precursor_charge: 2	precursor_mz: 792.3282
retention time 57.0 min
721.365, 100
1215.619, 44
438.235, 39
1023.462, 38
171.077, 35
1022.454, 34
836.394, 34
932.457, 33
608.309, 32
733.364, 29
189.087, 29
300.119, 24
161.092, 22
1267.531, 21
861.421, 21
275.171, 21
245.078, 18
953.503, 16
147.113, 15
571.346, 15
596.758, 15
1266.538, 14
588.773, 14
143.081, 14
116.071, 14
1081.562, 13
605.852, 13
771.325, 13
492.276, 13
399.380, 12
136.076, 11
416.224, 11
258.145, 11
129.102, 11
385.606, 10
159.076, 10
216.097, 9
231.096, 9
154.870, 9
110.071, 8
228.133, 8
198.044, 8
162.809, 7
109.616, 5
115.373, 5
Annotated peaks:
129.102  y1-H2O
136.076  Y immonium
147.113  y1
161.092  a2
171.077  b2-H2O
189.087  b2
231.096  internal TE
245.078  internal ED
258.145  y2-NH3
275.171  y2
300.119  b3-H2O
438.235  y3
721.365  y5
836.394  y6
1022.454  y8
1023.462  y8 iso1
1266.538  y10
ID: STEDEGEDPWYQK [confident, 99%]
Precursor error: -0.3 ppm
Share of listed intensity explained: 52%
Cleavages seen: 8 of 12
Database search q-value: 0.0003
From protein: Retinoschisin (Rs1, Q9Z1L4)
Taxon: Mus musculus
Observed mass: 1582.642 Da
Peptide ends: one end was not made by the enzyme
Order not fixed by the main ion series: S1-T2, D4-E5, G6-E7, P9-W10

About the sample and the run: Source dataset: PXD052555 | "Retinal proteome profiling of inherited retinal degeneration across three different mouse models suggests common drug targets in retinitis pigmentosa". The sample originates from Mus musculus. Recorded for this sample: material: retina; genotype: wild type; health: healthy; time: postnatal day 38; setting: dark rearing to postnatal day 28, then cyclic light rearing for 9 days; sex: female. Protease for the digest: trypsin. Fragmentation was carried out by HCD, with Q Exactive as the instrument.